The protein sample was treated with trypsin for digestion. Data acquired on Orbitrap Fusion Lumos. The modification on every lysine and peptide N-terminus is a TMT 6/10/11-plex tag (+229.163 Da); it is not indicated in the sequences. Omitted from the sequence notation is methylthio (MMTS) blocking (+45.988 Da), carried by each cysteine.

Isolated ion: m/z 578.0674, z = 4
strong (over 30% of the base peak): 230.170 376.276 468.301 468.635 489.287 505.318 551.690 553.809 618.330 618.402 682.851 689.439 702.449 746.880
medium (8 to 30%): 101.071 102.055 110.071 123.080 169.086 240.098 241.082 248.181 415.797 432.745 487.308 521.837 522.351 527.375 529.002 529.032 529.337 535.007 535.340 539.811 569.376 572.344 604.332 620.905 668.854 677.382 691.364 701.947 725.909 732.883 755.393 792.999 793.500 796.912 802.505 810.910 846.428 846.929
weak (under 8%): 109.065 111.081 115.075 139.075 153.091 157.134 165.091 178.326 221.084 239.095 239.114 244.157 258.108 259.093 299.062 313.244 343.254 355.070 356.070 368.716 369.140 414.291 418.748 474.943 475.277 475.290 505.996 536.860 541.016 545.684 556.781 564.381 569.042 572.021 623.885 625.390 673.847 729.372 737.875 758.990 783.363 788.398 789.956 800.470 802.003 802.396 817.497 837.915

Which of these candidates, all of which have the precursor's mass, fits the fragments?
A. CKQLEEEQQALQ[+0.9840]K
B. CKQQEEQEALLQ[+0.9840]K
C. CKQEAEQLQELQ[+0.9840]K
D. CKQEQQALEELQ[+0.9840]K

Pick A, CKQLEEEQQALQ[+0.9840]K.

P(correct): 0.99
Matched peaks:
y1 +K	376.276
y2 +Q[+0.9840]	505.318
y3 +L	618.402
y4 +A	689.439
y5 +Q	817.497
b2++ +CK	368.716
b3++ +Q	432.745
b4++ +L	489.287
b5++ +E	553.809
b6++ +E	618.330
b7++ +E	682.851
b8++ +Q	746.880
b9++ +Q	810.910
b10++ +A	846.428
y2-H2O	487.308
y5-NH3	800.470
b7-H2O++	673.847
b8-H2O++	737.875
b9-NH3++	802.396
b10-NH3++	837.915
internal EQ-H2O	240.098
internal EE-H2O	241.082
internal EQ	258.108
internal EE	259.093
imm Q	101.071
imm E	102.055
cleaved tag	230.170
b10++ isotope	846.929